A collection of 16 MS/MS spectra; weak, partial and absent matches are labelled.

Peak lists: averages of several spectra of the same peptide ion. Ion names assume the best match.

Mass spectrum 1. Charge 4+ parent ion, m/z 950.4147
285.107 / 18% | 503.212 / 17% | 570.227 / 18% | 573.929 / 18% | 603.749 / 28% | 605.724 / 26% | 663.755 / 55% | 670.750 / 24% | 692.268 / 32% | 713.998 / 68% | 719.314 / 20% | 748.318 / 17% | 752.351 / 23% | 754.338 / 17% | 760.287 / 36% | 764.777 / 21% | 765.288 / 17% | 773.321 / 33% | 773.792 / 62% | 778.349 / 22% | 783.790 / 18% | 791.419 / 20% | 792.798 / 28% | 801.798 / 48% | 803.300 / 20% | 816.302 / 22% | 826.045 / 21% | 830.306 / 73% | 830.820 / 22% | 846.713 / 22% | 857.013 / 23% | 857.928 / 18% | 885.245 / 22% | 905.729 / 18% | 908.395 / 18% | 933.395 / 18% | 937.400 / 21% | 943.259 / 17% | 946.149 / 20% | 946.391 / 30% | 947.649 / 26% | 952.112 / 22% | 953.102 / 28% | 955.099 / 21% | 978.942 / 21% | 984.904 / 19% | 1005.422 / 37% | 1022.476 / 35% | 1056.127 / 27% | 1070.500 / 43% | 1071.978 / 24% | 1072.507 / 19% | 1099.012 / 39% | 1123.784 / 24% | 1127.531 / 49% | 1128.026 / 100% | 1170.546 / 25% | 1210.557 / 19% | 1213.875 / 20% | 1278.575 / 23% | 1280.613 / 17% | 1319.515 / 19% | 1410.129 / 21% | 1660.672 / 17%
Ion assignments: 503.212 = b(9) 2+, 713.998 = y(20) 3+, 764.777 = b(13)-NH3 2+, 765.288 = b(13)-NH3 2+ isotope, 778.349 = y(15) 2+, 792.798 = b(14)-H2O 2+, 801.798 = b(14) 2+, 830.306 = b(15) 2+, 830.820 = b(15) 2+ isotope, 908.395 = y(17)-NH3 2+, 946.149 = precursor-NH3 4+, 946.391 = precursor-NH3 4+ isotope, 1005.422 = b(9), 1070.500 = y(20) 2+, 1099.012 = y(21) 2+, 1127.531 = y(22) 2+, 1128.026 = y(22) 2+ isotope, 1170.546 = y(11)
Best candidate: YGFEHATQAC(+57.02)C(+57.02)GYGGPPLNYDGNVPC(+57.02)GHTVSLDGK, 60%

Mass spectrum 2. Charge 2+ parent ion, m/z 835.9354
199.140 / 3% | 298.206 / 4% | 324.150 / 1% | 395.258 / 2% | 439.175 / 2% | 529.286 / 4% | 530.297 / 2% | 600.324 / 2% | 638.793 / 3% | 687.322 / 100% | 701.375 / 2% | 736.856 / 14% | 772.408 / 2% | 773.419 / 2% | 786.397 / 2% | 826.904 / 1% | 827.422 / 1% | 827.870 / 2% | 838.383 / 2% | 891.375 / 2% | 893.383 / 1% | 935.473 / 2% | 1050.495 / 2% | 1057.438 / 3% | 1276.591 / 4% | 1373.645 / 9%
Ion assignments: 199.140 = b(2), 298.206 = b(3), 324.150 = int(PPE), 395.258 = b(4), 439.175 = int(PPED), 529.286 = y(5), 530.297 = y(5) isotope, 600.324 = y(6), 638.793 = y(12) 2+, 687.322 = y(13) 2+, 701.375 = y(7), 736.856 = y(14) 2+, 772.408 = y(8), 786.397 = y(15) 2+, 826.904 = precursor-H2O 2+, 827.422 = precursor-NH3 2+, 935.473 = y(9), 1050.495 = y(10), 1276.591 = y(12), 1373.645 = y(13)
Best candidate: VVVPPEDYATAPDGLK, 99%
Bonds covered: 10 of 15

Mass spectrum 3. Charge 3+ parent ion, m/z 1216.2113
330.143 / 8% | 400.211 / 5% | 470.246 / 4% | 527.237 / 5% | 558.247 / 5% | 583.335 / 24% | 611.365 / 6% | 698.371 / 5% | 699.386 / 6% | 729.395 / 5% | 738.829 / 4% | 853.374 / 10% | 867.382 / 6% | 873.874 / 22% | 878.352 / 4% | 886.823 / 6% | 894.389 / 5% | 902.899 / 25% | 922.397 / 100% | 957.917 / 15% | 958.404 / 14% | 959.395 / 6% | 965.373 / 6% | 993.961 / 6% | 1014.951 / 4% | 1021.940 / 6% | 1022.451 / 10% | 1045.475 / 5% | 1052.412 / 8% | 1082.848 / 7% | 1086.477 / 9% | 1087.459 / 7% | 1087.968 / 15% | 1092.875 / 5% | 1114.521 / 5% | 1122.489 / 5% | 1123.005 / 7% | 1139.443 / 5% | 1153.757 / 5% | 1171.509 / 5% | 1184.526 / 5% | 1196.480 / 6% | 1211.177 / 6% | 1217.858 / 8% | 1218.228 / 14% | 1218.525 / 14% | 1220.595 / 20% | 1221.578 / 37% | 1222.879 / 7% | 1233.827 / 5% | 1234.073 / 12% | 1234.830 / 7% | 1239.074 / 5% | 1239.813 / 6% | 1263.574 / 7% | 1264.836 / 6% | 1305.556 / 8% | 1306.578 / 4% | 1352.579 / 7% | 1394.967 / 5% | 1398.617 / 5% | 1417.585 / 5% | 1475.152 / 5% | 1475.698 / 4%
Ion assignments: 470.246 = b(4), 583.335 = b(5), 698.371 = b(6), 873.874 = y(17) 2+, 878.352 = y(7), 922.397 = y(18) 2+, 957.917 = y(19) 2+, 958.404 = y(19) 2+ isotope, 965.373 = y(8), 1021.940 = y(20) 2+, 1022.451 = y(20) 2+ isotope, 1045.475 = b(9), 1052.412 = y(9), 1086.477 = y(21) 2+, 1139.443 = y(10), 1171.509 = y(23) 2+, 1305.556 = b(11), 1306.578 = b(11) isotope, 1352.579 = y(13), 1475.152 = y(28) 2+
Best candidate: VQELIDSMEMEVAEQAPPPEAAAASSSMQEEGER, 90%
Bonds covered: 15 of 33

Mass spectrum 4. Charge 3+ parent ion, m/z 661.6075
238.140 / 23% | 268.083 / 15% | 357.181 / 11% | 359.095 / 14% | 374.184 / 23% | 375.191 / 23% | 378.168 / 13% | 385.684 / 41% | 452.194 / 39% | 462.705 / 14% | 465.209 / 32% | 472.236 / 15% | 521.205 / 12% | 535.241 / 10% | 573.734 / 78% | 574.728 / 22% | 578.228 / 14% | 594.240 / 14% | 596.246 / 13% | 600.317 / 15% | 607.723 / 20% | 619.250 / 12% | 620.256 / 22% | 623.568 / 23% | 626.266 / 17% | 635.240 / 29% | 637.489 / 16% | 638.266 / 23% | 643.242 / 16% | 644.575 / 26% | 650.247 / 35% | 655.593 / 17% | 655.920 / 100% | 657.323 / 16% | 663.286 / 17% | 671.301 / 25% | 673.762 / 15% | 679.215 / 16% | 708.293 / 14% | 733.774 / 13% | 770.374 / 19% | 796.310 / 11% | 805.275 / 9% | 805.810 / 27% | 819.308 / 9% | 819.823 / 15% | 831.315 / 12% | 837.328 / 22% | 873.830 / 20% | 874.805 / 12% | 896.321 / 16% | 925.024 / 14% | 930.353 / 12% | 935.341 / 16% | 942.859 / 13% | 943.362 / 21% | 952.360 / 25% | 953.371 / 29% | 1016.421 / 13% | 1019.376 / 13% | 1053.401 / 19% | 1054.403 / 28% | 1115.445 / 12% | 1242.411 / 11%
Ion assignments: 374.184 = b(3), 378.168 = y(3), 385.684 = b(7) 2+, 465.209 = y(4), 573.734 = b(10) 2+, 594.240 = y(5), 638.266 = b(11) 2+, 655.593 = precursor-H2O 3+, 655.920 = precursor-NH3 3+, 708.293 = y(6), 770.374 = b(7), 796.310 = y(14)-H2O 2+, 819.308 = y(7)-H2O, 837.328 = y(7), 873.830 = y(15) 2+, 874.805 = b(15)-NH3 2+, 935.341 = y(8)-NH3, 952.360 = y(8), 953.371 = y(8) isotope, 1053.401 = y(9)
Best candidate: VHHPQGNC(+57.02)TDENESC(+57.02)AK, 99%
Bonds covered: 10 of 16

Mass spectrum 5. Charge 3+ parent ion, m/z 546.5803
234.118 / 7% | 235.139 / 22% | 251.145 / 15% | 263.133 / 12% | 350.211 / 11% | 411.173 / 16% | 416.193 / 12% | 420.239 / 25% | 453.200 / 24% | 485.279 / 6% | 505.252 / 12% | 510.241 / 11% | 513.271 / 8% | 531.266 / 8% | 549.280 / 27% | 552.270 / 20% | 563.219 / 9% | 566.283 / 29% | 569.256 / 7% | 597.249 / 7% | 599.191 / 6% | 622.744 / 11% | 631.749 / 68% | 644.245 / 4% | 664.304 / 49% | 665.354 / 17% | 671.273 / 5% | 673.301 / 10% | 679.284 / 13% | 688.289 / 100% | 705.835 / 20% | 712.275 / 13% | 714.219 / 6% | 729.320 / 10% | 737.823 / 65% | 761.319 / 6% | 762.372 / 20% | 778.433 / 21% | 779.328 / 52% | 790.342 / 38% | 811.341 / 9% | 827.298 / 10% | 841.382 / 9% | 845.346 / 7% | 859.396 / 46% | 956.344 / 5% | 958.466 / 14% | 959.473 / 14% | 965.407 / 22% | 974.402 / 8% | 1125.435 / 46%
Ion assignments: 235.139 = a(2), 251.145 = int(LH), 263.133 = b(2), 350.211 = int(VLH), 411.173 = int(LHC(+57.02)), 420.239 = y(4), 485.279 = a(4), 510.241 = int(VLHC(+57.02)), 513.271 = b(4), 531.266 = y(5)-H2O, 549.280 = y(5), 563.219 = y(9) 2+, 597.249 = int(LHC(+57.02)W), 599.191 = int(HC(+57.02)WD), 622.744 = y(10)-H2O 2+, 631.749 = y(10) 2+, 644.245 = b(10)-H2O 2+, 664.304 = y(6), 673.301 = b(5), 679.284 = y(11)-H2O 2+, 688.289 = y(11) 2+, 737.823 = y(12) 2+, 761.319 = y(7)-H2O, 779.328 = y(7), 965.407 = y(8), 974.402 = b(7), 1125.435 = y(9)
Best candidate: YVLHC(+57.02)WDDESSVK, 99%
Bonds covered: 9 of 12

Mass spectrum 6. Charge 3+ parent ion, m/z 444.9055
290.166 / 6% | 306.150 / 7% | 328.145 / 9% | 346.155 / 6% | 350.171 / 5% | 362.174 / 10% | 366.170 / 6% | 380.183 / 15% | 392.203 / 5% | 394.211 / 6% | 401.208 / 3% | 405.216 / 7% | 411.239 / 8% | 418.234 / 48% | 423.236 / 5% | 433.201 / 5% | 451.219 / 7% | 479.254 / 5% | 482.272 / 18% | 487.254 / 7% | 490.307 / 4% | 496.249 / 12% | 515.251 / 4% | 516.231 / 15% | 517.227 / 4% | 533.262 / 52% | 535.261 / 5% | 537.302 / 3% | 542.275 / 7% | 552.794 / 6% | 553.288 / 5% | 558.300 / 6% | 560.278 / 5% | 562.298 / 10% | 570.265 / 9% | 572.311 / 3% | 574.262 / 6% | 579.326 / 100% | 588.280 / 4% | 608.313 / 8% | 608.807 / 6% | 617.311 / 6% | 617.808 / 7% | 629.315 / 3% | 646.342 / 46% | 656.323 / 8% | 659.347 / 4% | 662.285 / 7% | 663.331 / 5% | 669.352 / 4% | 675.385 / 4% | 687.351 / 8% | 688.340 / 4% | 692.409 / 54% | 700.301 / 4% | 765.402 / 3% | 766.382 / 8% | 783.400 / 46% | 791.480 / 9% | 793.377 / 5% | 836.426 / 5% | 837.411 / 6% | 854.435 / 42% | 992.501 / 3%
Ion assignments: 346.155 = int(HAH), 362.174 = int(ELH-H2O), 366.170 = int(HLN(+0.98)), 380.183 = int(ELH), 392.203 = y(7) 2+, 401.208 = y(4)-NH3, 418.234 = y(4), 451.219 = int(ELHA), 479.254 = b(4), 496.249 = y(9) 2+, 515.251 = y(5)-H2O, 516.231 = y(5)-NH3, 517.227 = y(5)-NH3 isotope, 533.262 = y(5), 552.794 = y(10) 2+, 553.288 = y(10) 2+ isotope, 617.311 = y(11) 2+, 617.808 = y(11) 2+ isotope, 629.315 = y(6)-NH3, 646.342 = y(6), 659.347 = a(6), 687.351 = b(6), 783.400 = y(7), 836.426 = y(8)-H2O, 837.411 = y(8)-NH3, 854.435 = y(8)
Best candidate: VELHAHLN(+0.98)GSVR, 99%
Bonds covered: 8 of 11

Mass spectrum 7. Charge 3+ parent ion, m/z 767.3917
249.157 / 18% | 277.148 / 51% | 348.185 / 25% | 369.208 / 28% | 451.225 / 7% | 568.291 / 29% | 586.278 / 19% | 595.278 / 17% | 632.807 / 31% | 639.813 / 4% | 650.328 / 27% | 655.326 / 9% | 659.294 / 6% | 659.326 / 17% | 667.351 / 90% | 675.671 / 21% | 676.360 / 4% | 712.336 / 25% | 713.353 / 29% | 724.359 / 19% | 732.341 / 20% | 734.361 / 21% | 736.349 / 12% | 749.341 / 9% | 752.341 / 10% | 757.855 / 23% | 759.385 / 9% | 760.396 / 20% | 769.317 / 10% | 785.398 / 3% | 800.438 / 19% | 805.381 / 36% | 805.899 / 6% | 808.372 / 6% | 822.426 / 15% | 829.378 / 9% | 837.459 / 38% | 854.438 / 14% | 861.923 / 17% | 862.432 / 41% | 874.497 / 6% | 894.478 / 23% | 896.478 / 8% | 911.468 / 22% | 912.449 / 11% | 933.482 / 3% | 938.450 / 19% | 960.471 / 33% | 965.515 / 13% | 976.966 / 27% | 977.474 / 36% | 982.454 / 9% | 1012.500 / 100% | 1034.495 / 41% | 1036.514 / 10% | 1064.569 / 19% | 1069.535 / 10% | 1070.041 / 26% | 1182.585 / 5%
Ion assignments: 249.157 = a(2), 277.148 = b(2), 348.185 = b(3), 568.291 = y(4), 650.328 = y(5)-NH3, 655.326 = y(13) 2+, 667.351 = y(5), 732.341 = b(14) 2+, 805.381 = y(15) 2+, 808.372 = b(16)-H2O 2+, 837.459 = y(7), 854.438 = b(7), 861.923 = y(16) 2+, 894.478 = y(8), 911.468 = y(17) 2+, 965.515 = y(9), 976.966 = y(18) 2+, 977.474 = y(18) 2+ isotope, 1012.500 = y(19) 2+
Best candidate: YLAMVLYHAGDTAGAVVQQHR, 99%
Bonds covered: 12 of 20

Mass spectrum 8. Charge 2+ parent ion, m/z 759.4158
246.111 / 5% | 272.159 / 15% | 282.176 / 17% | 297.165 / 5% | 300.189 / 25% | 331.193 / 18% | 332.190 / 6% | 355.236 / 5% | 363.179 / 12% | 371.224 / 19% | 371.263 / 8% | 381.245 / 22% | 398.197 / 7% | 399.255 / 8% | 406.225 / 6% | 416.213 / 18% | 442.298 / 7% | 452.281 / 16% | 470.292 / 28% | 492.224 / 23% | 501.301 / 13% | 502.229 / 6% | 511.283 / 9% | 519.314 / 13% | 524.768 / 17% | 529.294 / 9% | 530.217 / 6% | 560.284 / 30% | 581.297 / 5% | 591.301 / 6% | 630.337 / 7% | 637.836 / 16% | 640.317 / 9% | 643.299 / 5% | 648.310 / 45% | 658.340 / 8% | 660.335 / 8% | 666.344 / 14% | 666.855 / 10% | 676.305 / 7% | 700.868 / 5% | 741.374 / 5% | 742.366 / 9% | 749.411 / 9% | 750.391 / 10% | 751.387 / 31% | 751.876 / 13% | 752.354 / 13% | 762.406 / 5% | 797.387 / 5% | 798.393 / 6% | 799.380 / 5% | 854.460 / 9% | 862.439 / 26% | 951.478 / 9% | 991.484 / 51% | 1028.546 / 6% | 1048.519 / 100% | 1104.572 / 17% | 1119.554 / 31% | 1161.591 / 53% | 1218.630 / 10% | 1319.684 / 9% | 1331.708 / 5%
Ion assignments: 272.159 = int(TVA), 282.176 = b(3)-H2O, 300.189 = b(3), 371.224 = int(VTVA), 371.263 = a(4), 381.245 = b(4)-H2O, 399.255 = b(4), 406.225 = y(4), 442.298 = a(5), 452.281 = b(5)-H2O, 470.292 = b(5), 501.301 = y(5)-H2O, 519.314 = y(5), 524.768 = y(10) 2+, 530.217 = int(PSDMV), 560.284 = y(11) 2+, 643.299 = int(PSDMVL), 660.335 = y(13) 2+, 700.868 = y(14)-H2O 2+, 749.411 = y(7), 750.391 = precursor-H2O 2+, 751.387 = b(8)-H2O, 951.478 = y(9), 1048.519 = y(10), 1119.554 = y(11), 1218.630 = y(12), 1319.684 = y(13)
Best candidate: VVTVAPSDMVLTASK, 99%
Bonds covered: 8 of 14

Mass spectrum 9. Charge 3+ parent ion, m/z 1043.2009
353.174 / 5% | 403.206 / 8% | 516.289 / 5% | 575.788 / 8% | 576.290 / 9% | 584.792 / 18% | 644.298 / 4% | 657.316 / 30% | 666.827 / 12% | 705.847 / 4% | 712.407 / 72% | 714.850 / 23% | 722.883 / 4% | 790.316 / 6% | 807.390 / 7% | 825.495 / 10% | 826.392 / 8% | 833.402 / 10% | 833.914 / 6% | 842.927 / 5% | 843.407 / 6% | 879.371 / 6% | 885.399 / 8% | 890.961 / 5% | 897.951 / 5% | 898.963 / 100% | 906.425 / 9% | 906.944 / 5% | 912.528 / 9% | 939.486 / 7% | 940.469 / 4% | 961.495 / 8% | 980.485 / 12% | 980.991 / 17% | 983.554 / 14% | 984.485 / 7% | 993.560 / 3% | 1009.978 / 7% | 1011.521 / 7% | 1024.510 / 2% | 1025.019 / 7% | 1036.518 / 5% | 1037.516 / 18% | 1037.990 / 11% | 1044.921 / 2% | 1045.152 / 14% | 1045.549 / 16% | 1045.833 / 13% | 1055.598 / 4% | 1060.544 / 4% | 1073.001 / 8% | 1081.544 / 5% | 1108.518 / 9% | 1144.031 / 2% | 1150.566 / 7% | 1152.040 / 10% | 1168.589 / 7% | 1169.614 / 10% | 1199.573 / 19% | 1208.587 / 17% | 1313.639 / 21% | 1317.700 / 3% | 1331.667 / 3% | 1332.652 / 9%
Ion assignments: 353.174 = int(PPSA), 403.206 = y(3), 516.289 = y(4), 575.788 = b(13)-H2O 2+, 576.290 = b(13)-H2O 2+ isotope, 584.792 = b(13) 2+, 657.316 = b(14)-H2O 2+, 705.847 = b(15)-H2O 2+, 712.407 = y(6), 714.850 = b(15) 2+, 722.883 = y(14) 2+, 825.495 = y(7), 826.392 = b(9), 833.402 = b(18)-H2O 2+, 833.914 = b(18)-H2O 2+ isotope, 898.963 = y(18) 2+, 906.425 = b(20) 2+, 912.528 = y(8), 939.486 = b(10), 980.485 = y(19) 2+, 980.991 = y(19) 2+ isotope, 983.554 = y(9), 1073.001 = b(23) 2+, 1081.544 = b(12), 1108.518 = b(24) 2+, 1150.566 = b(13)-H2O, 1152.040 = b(25) 2+, 1168.589 = b(13), 1169.614 = y(11), 1199.573 = b(26)-H2O 2+, 1208.587 = b(26) 2+, 1313.639 = b(14)-H2O, 1331.667 = b(14)
Best candidate: VSSAHASSVLAASYPPSAGAFDAASLPVLRPM, 99%
Bonds covered: 15 of 31

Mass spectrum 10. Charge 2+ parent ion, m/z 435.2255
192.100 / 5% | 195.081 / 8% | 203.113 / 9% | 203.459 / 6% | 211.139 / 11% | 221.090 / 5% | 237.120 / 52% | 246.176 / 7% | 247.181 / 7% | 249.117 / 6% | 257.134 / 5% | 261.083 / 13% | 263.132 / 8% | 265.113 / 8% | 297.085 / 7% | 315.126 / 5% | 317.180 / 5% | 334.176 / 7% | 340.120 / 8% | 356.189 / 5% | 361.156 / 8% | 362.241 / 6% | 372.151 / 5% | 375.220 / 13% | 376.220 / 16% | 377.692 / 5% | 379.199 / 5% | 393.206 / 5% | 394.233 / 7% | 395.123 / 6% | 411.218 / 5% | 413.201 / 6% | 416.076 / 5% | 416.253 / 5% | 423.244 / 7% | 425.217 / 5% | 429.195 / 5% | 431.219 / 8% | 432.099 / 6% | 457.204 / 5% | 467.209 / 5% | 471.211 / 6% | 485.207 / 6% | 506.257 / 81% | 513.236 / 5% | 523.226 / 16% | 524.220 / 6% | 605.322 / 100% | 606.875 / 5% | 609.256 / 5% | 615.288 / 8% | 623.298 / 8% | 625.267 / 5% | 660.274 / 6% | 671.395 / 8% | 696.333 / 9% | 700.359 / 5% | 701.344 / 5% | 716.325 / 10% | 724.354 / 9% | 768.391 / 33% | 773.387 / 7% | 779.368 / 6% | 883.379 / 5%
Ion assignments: 237.120 = a(2), 246.176 = y(2), 261.083 = int(ME), 263.132 = int(YV), 265.113 = b(2), 375.220 = y(3), 506.257 = y(4), 605.322 = y(5), 768.391 = y(6)
Best candidate: TYVMEVK, 99%
Bonds covered: 5 of 6

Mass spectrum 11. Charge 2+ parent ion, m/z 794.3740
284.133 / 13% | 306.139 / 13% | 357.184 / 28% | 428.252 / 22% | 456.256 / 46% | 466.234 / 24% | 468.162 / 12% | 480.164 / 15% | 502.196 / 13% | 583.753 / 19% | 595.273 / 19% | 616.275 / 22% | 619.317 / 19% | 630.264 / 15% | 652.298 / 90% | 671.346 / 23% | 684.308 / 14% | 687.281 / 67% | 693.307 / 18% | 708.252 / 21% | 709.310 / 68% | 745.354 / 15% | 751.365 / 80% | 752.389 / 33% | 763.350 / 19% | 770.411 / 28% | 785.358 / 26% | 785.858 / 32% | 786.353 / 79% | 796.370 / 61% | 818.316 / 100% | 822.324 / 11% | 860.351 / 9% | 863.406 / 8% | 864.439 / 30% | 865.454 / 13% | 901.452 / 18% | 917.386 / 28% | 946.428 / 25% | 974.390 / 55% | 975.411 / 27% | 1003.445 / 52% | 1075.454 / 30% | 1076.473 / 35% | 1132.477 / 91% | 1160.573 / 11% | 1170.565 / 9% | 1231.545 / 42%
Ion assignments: 284.133 = y(3), 357.184 = b(3), 456.256 = b(4), 502.196 = y(5), 616.275 = y(13) 2+, 630.264 = y(6), 671.346 = b(7), 687.281 = y(7), 709.310 = y(14) 2+, 770.411 = b(8), 785.358 = precursor-H2O 2+, 785.858 = precursor-NH3 2+, 818.316 = y(8), 901.452 = b(9), 917.386 = y(9), 1075.454 = y(11), 1076.473 = y(11) isotope, 1132.477 = y(12), 1231.545 = y(13)
Best candidate: VAWVGTGVMGQSMAGH, 99%
Bonds covered: 10 of 15

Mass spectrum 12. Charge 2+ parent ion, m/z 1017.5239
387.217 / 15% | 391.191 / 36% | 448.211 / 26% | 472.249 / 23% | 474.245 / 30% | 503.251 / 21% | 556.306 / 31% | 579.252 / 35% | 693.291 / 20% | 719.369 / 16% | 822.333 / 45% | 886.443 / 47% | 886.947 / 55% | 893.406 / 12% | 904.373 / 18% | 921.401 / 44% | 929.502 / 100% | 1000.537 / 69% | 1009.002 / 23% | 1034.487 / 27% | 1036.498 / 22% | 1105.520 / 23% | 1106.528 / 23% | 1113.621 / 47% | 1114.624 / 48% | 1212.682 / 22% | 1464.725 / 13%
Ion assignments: 391.191 = b(3), 448.211 = b(4), 556.306 = y(4), 579.252 = b(5), 693.291 = b(6), 719.369 = y(5), 822.333 = b(7), 886.443 = y(15) 2+, 886.947 = y(15) 2+ isotope, 893.406 = a(8), 904.373 = b(8)-NH3, 921.401 = b(8), 929.502 = y(7), 1000.537 = y(8), 1009.002 = precursor-NH3 2+, 1034.487 = b(9), 1105.520 = b(10), 1106.528 = b(10) isotope, 1113.621 = y(9), 1114.624 = y(9) isotope, 1212.682 = y(10)
Best candidate: YVQGMNEVLAPLYYVFK, 99%
Bonds covered: 11 of 16

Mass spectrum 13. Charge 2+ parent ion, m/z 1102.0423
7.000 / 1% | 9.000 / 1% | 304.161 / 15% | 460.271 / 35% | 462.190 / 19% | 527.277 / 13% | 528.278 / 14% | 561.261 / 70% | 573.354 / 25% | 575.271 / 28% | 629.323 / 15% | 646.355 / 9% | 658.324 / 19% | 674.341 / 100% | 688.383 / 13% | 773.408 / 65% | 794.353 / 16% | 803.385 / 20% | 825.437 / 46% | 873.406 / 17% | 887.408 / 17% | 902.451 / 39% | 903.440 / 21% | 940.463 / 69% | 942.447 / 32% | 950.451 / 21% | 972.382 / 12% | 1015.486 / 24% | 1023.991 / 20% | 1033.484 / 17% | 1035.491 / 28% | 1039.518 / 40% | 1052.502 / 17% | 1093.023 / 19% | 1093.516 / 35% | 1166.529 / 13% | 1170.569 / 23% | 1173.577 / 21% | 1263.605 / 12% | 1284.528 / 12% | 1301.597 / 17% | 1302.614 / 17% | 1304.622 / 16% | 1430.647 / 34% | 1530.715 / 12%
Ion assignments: 304.161 = b(3), 460.271 = y(4), 462.190 = int(GFQE), 561.261 = b(5), 573.354 = y(5), 646.355 = a(6), 674.341 = b(6), 688.383 = y(6), 773.408 = b(7), 825.437 = y(7), 902.451 = b(8), 903.440 = b(8) isotope, 940.463 = y(8), 950.451 = y(16) 2+, 1015.486 = b(9)-H2O, 1023.991 = y(17) 2+, 1033.484 = b(9), 1039.518 = y(9), 1052.502 = y(18) 2+, 1093.023 = precursor-H2O 2+, 1093.516 = precursor-NH3 2+, 1170.569 = y(10), 1263.605 = b(11), 1301.597 = y(11), 1302.614 = y(11) isotope, 1430.647 = y(12)
Best candidate: VGFQELVEMMVDHDIELAK, 99%
Bonds covered: 14 of 18

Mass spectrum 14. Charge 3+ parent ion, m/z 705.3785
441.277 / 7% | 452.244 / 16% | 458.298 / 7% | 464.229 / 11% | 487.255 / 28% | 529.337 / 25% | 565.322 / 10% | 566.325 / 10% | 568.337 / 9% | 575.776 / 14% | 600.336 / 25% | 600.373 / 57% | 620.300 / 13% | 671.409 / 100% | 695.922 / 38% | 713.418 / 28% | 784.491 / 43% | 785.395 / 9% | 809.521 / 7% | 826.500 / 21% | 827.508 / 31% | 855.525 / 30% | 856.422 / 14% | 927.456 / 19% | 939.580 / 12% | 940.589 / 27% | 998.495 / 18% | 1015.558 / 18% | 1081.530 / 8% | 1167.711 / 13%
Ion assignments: 441.277 = y(4)-NH3, 458.298 = y(4), 529.337 = y(5), 568.337 = b(7), 600.373 = y(6), 671.409 = y(7), 784.491 = y(8), 855.525 = y(9), 856.422 = b(10), 927.456 = b(11), 998.495 = b(12), 1015.558 = y(10), 1081.530 = b(13)-H2O
Best candidate: VGLGVAAGC(+57.02)AAATC(+57.02)AIAAALVAR, 99%
Bonds covered: 11 of 22

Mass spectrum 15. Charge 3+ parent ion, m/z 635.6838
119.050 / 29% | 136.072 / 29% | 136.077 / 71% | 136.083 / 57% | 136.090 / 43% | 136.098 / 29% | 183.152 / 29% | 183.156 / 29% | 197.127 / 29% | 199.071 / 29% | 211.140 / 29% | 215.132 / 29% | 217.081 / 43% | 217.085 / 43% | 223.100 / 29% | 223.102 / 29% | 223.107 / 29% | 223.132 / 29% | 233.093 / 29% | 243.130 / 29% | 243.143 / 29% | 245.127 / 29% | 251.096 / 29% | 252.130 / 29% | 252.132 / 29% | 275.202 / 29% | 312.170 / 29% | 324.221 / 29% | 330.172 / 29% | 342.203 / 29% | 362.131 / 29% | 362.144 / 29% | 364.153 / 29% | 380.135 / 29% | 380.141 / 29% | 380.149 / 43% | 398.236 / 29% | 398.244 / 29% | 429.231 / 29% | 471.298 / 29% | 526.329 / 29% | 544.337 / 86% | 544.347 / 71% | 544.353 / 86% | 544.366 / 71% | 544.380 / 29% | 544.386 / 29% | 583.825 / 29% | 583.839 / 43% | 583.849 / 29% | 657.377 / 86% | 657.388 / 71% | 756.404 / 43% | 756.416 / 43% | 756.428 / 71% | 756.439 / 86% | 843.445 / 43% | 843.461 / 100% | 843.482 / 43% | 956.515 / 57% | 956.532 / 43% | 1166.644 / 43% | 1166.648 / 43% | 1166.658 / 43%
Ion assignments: 136.077 = imm(Y), 223.107 = a(2), 233.093 = b(2)-H2O, 251.096 = b(2), 275.202 = y(2), 342.203 = int(EIV), 362.131 = b(3)-H2O, 380.149 = b(3), 398.236 = int(PATK), 429.231 = int(SEIV), 471.298 = int(FPIL), 526.329 = y(5)-H2O, 544.347 = y(5), 583.839 = y(11) 2+, 657.377 = y(12) 2+, 756.428 = y(7), 843.461 = y(8), 956.532 = y(9), 1166.658 = y(11)
Best candidate: YSEIVFPILSPDPATKK, 99%
Bonds covered: 9 of 16; From protein: Cytochrome f (petA, P46617)

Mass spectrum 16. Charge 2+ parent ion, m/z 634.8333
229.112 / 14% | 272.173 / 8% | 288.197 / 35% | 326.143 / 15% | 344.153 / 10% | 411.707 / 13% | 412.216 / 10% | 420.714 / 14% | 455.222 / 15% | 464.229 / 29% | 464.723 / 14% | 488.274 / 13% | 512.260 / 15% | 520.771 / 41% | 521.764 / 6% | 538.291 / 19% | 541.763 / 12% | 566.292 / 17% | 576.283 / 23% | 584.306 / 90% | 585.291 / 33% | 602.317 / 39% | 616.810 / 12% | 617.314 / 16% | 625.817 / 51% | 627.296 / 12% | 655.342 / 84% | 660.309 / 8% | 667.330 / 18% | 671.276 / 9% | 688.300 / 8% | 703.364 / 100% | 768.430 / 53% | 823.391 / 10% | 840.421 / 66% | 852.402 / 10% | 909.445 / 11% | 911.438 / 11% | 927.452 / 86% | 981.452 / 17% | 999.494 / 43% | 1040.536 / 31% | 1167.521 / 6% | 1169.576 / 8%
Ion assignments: 229.112 = b(2), 288.197 = y(2), 326.143 = int(SHT), 411.707 = y(7)-H2O 2+, 412.216 = y(7)-H2O 2+ isotope, 420.714 = y(7) 2+, 455.222 = y(8)-H2O 2+, 464.229 = y(8) 2+, 464.723 = y(8) 2+ isotope, 488.274 = y(4), 512.260 = y(9)-NH3 2+, 520.771 = y(9) 2+, 538.291 = a(5), 566.292 = b(5), 576.283 = y(10)-H2O 2+, 584.306 = y(5)-H2O, 585.291 = y(10) 2+, 602.317 = y(5), 625.817 = precursor-H2O 2+, 667.330 = b(6), 703.364 = y(6), 823.391 = y(7)-NH3, 840.421 = y(7), 852.402 = b(8), 909.445 = y(8)-H2O, 927.452 = y(8), 981.452 = b(9), 1040.536 = y(9), 1169.576 = y(10)
Best candidate: VELSHTNAELR, 99%
Bonds covered: 9 of 10

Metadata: The sample was prepared from Zea mays. Peptide fragmentation: CID.